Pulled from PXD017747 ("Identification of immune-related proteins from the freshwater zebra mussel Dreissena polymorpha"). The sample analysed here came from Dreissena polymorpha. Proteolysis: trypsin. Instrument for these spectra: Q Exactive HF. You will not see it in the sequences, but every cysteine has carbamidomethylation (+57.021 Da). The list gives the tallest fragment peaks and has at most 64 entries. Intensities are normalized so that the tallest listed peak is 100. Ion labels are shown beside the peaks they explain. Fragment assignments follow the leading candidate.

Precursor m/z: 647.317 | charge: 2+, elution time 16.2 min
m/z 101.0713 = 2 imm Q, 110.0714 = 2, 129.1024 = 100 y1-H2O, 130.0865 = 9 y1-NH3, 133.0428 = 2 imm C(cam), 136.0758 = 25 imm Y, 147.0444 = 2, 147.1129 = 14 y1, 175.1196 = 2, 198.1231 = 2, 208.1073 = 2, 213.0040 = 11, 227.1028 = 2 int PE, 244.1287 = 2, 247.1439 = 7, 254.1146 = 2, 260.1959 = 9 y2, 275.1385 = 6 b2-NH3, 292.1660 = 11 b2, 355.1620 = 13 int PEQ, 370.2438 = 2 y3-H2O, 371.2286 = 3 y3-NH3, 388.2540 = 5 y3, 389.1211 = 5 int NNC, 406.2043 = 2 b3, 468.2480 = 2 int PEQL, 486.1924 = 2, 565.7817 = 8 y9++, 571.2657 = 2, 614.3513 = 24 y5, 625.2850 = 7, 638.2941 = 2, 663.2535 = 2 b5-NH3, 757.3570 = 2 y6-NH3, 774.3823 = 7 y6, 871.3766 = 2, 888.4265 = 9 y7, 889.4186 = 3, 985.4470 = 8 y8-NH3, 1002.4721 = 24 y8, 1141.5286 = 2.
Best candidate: YKNNCPEQLK
Confidence: 99%
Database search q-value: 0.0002; Taxon: Dreissena polymorpha; Precursor neutral mass: 1292.619 Da